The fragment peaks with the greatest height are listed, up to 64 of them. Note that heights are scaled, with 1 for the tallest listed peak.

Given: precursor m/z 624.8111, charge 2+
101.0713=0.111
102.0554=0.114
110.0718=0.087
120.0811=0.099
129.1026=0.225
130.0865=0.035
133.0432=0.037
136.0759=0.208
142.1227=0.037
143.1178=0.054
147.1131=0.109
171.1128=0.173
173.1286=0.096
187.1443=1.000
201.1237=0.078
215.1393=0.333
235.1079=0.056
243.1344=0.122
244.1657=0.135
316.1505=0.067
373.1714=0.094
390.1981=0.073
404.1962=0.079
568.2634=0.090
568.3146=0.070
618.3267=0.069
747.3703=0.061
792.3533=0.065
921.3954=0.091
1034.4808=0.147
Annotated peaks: y1 (147.1131), y3 (390.1981), y6 (792.3533), y7 (921.3954), y8 (1034.4808), b2 (215.1393), y1-H2O (129.1026), y1-NH3 (130.0865), y3-NH3 (373.1714), a2 (187.1443), LE internal (243.1344), immonium Q (101.0713), immonium E (102.0554), immonium C(cam) (133.0432)
Leading candidate: TILEEC(cam)IQDK
Estimated confidence: 99%
Runners-up: none close
Mods: carbamidomethylation on C6 | Chemical formula: C52H89N13O20S | Calculated monoisotopic mass: 1247.6068 Da | Explained intensity: 64% | Bond coverage: 5 of 9 | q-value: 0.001 | Taxon: Equus caballus

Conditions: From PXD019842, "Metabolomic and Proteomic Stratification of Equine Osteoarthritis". The analysed material came from Equus caballus. Protein digestion was performed with trypsin. Spectra were acquired on Q Exactive.